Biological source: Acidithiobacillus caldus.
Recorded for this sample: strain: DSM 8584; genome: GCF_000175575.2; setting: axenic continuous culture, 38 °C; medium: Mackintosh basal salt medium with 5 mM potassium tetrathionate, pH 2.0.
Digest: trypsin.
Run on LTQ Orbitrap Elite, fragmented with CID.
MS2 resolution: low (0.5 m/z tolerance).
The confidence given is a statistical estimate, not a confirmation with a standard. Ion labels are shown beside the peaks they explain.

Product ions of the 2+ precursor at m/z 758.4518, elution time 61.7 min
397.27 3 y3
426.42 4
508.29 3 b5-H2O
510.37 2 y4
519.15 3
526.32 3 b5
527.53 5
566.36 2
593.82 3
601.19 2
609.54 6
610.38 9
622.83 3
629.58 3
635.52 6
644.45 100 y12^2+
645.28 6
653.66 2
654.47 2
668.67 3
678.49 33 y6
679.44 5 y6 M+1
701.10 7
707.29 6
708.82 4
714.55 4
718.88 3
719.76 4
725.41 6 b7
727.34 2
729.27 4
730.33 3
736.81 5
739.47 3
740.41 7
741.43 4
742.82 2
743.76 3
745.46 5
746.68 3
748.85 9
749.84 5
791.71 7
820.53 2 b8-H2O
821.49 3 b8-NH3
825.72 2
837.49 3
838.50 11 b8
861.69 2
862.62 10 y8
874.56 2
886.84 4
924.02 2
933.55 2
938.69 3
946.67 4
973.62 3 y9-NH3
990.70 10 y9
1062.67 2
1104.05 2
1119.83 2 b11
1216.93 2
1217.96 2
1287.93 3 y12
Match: DIPSLQAIPAIIHK (99%)
Modifications: none
Chemical formula: C70H118N18O19
Explained intensity: 53%
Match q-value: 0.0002
Protein: ParB-like N-terminal domain-containing protein (BAE27_02315, A0A1E7YQ82)
Residues: 112-125
Taxon: Acidithiobacillus caldus
Measured neutral mass: 1514.889 Da